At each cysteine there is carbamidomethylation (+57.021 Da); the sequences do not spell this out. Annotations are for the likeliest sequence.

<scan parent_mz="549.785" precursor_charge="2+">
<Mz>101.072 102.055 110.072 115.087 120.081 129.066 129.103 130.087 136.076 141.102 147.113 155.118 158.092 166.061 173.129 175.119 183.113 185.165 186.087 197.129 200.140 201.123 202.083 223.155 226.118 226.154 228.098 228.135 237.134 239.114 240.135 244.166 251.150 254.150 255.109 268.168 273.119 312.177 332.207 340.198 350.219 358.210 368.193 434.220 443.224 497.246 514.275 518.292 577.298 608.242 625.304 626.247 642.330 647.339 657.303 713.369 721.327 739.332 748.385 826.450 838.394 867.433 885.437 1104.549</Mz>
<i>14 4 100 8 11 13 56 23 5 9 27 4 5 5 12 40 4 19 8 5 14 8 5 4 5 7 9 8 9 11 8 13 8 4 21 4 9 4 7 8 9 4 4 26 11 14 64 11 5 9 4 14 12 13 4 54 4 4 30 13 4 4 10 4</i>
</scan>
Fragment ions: 175.12 (y1+), 514.28 (y4+), 642.33 (y5+), 713.37 (y6+), 826.45 (y7+), 129.07 (b2+), 186.09 (b3+), 273.12 (b4+), 497.25 (y4-NH3+), 625.30 (y5-NH3+), 255.11 (b4-H2O+), 368.19 (b5-H2O+), 101.07 (a2+), 158.09 (a3+), 202.08 (internal-GGS)
Peptide: AGGSIAQPQNR
Certainty: 99%
Competing matches: none in contention
Mods: none
Chemical formula: C44H75N17O16
Calculated mass: 1097.5578 Da
Intensity explained: 32%
Bond coverage: 7 of 10
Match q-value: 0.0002
From protein: Mitochondrial ribosomal protein subunit S4 (NCU10311, A7UXE7)
Residues: 15-25
Species: Neurospora crassa
Order not shown by the fragments: A1-G2, P8-N10

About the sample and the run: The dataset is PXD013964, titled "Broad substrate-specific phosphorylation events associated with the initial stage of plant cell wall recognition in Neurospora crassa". Sample organism: Neurospora crassa. The sample: strain: FGSC 2489; genotype: wild type; medium: Vogel's salts, pre-grown on 2% sucrose; treatment: D-galacturonic acid + L-rhamnose; dose: 1 mM each; time: 2 minute. The proteins underwent trypsin digestion. The spectra were recorded on Q Exactive.